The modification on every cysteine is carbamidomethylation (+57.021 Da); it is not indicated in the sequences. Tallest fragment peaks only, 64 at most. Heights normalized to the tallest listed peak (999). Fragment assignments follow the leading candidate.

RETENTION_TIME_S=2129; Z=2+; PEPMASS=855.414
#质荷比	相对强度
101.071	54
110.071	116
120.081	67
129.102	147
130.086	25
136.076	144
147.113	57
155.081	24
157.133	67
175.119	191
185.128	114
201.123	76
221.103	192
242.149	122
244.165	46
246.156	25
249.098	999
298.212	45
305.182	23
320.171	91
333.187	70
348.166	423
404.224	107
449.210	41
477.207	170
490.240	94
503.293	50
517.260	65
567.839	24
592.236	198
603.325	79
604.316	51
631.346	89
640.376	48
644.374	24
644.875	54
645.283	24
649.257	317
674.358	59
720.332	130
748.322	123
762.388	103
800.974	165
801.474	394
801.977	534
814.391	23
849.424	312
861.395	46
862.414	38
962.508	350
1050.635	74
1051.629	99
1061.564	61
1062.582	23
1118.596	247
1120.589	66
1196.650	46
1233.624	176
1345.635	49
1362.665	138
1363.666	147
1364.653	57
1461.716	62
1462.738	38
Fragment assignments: 101.071 = imm Q | 110.071 = imm H | 175.119 = y1 | 201.123 = internal-LS | 221.103 = a2 | 246.156 = y2 | 249.098 = b2 | 320.171 = a3 | 333.187 = y3 | 348.166 = b3 | 404.224 = y4 | 449.210 = a4 | 477.207 = b4 | 503.293 = y5 | 592.236 = b5 | 631.346 = y6 | 649.257 = b6 | 720.332 = a7 | 748.322 = b7 | 762.388 = y7 | 849.424 = y8 | 962.508 = y9 | 1118.596 = y11 | 1233.624 = y12 | 1345.635 = y13-NH3 | 1362.665 = y13 | 1363.666 = y13 M+1
Sequence: (pyro)-QHVEDGVLSMQVASAR
Confidence in the match: confident
PTMs: cyclisation to pyroglutamate on the N-terminus; Formula: C71H116N22O25S; Monoisotopic mass: 1708.8203 Da; Neutral mass: 1708.813 Da; Stretches of unproven order: Q1-H2

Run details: Organism(s): Homo sapiens. The sample: run type: fraction series; strain: HCCLM3; material: cells; health: hepatocellular carcinoma; method: Q Exactive, data-dependent LC-MS/MS. Fragmentation = HCD.